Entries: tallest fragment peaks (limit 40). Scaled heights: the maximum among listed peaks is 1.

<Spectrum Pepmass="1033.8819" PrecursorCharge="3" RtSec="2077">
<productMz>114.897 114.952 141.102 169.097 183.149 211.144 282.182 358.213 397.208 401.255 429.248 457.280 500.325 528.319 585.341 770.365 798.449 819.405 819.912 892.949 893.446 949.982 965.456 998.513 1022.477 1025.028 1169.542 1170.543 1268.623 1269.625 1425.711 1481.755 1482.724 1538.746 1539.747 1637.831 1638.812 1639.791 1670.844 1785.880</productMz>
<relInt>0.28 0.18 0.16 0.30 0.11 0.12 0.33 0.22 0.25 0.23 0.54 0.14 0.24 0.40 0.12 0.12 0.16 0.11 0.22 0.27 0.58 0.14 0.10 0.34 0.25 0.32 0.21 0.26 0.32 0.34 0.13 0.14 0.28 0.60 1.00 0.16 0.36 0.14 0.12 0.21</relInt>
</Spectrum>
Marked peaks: 1268.62: y23++; 1481.76: b14+
Sequence: HGAGKIPFVRMEASTNLIGGQPFSIANMR (low, 60%)
Observed mass: 3098.624 Da
Probable second peptide in the scan: APIFVGGGVVFGPRPCDYSK, 2+, precursor 1033.53. Ions: 169.10: b2+; 282.18: b3+; 397.21: y3+; 429.25: b4+; 528.32: b5+; 585.34: b6+; 798.45: b9+; 965.46: y8+; 1022.48: y9+; 1169.54: y10+; 1538.75: y15+

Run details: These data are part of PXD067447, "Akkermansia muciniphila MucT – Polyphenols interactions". The biological material was derived from Akkermansia muciniphila ATCC BAA-835. Conditions of this sample: strain: MucT (ATCC BAA-835); material: cells; medium: basal medium; treatment: vehicle control; time: 12 h. The peptides come from proteins digested with trypsin. Instrument: Orbitrap Exploris 480; fragmentation: HCD.